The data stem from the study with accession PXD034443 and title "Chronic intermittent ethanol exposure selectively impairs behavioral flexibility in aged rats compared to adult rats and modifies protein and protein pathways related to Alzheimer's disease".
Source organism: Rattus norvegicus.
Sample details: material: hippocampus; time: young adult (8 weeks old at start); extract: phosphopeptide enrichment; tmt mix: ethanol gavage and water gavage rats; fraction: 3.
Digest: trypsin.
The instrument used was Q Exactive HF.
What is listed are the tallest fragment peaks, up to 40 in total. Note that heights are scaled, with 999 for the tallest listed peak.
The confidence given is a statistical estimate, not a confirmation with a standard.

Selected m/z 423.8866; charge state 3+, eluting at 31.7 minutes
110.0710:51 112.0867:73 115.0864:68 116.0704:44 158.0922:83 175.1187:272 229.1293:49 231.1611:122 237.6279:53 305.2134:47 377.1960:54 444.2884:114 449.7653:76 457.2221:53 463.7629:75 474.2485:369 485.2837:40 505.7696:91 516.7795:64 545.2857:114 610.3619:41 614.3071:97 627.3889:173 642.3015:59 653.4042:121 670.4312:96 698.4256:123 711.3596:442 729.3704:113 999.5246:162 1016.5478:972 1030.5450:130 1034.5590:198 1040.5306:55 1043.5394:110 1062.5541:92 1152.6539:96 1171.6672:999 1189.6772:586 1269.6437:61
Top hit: (+304.21)-RPS(+79.97)APMAR (prob. 99%)
Calculated monoisotopic mass: 1268.6385 Da
Precursor mass error: -0.4 ppm
Share of listed intensity explained: 34%
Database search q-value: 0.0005
Protein: Tubulin polyglutamylase complex subunit 1 (Tpgs1, D4A463)
Protein positions: 277-284
Measured neutral mass: 1268.638 Da
Stretches of unproven order: P2-S3, M6-A7
Peaks accounted for: 711.36 is y7-H3PO4 | 474.25 is y4 | 175.12 is y1 | 627.39 is b3-H3PO4 | 698.43 is b4-H3PO4 | 231.16 is b1^2+ | 545.29 is y5 | 614.31 is y6-H3PO4 | 158.09 is y1-NH3 | 463.76 is b6-H3PO4^2+ | 112.09 is imm(R-NH3) | 1269.64 is parent | 377.20 is y3 | 457.22 is y4-NH3 | 237.63 is y4^2+ | 229.13 is y2-NH3 | 305.21 is cleaved tag